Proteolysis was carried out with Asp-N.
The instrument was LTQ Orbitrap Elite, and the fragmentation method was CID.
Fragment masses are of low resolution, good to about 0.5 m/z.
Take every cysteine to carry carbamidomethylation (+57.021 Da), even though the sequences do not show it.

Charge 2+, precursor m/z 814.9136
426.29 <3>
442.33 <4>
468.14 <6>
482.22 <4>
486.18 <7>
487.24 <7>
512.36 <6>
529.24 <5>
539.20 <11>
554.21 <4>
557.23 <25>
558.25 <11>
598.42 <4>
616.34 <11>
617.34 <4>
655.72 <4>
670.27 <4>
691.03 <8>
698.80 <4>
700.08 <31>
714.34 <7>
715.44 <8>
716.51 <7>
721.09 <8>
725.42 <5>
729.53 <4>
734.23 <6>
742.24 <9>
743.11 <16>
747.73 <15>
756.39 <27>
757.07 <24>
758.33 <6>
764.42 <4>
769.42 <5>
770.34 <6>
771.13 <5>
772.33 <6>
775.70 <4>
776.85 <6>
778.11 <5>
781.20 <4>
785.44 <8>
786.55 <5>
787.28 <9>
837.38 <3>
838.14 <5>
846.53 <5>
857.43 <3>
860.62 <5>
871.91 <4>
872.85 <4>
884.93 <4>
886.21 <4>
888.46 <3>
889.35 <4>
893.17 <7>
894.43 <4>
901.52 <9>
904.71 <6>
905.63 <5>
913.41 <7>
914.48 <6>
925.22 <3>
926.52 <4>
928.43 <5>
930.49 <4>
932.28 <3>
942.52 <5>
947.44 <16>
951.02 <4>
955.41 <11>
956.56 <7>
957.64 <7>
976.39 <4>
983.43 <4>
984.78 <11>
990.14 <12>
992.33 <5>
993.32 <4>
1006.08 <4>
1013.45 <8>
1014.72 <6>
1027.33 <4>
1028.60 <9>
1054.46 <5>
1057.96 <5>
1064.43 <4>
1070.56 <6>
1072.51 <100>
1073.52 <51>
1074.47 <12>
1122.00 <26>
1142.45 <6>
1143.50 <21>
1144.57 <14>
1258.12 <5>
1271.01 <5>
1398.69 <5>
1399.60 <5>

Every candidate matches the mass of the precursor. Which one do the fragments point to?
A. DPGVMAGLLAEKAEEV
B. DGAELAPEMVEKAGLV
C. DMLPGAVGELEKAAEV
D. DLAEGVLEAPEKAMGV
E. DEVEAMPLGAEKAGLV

Final answer: B, DGAELAPEMVEKAGLV. The matched b and y ions number 6 for A, 16 for B, 5 for C, 5 for D and 13 for E.

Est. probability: 0.99
Interpreted peaks:
m/z 468.14: b5-H2O
m/z 486.18: b5
m/z 529.24: a6
m/z 539.20: b6-H2O
m/z 557.23: b6
m/z 558.25: b6 isotope
m/z 616.34: y6
m/z 617.34: y6 isotope
m/z 700.08: b14++
m/z 715.44: y7
m/z 756.39: b15++
m/z 846.53: y8
m/z 1013.45: b10
m/z 1072.51: y10
m/z 1073.52: y10 isotope
m/z 1142.45: b11
m/z 1143.50: y11
m/z 1144.57: y11 isotope
m/z 1398.69: b14